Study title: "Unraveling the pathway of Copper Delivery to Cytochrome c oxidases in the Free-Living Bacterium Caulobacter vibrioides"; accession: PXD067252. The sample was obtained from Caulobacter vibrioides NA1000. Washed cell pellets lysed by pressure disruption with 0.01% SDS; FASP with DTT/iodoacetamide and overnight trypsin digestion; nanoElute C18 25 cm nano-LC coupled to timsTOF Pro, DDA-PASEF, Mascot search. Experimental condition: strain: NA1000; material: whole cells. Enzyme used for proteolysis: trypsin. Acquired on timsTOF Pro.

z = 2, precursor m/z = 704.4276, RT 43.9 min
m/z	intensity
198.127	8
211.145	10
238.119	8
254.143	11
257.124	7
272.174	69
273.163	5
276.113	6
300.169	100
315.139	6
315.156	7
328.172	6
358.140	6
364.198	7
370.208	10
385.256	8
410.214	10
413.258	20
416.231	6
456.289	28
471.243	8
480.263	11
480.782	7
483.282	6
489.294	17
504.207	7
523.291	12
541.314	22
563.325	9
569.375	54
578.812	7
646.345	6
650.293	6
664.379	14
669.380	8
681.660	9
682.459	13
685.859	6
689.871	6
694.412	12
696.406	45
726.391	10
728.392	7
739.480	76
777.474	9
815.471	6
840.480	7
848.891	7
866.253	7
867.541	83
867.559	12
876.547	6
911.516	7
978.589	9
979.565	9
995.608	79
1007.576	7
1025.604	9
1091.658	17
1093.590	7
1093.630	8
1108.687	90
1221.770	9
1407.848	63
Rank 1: WIIQQGIIAIPR (very high, 99%)
PTMs: none; Formula: C67H110N18O15; Calculated mass: 1406.8398 Da; Precursor error: +0.6 ppm; Backbone bonds with an ion: 10 of 11; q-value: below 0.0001; Organism: Caulobacter vibrioides; Measured neutral mass: 1406.841 Da
Marked peaks:
300.169	b(2)
1108.687	y(10)
867.541	y(8)
995.608	y(9)
739.480	y(7)
272.174	y(2)
1407.848	parent
569.375	y(5)
456.289	y(4)
541.314	b(4)
413.258	b(3)
1091.658	y(10)-NH3
682.459	y(6)
211.145	int(IP)
726.391	b(6)
370.208	int(IQQ)
978.589	y(9)-NH3
1221.770	y(11)
669.380	b(5)
385.256	y(3)
257.124	int(QQ)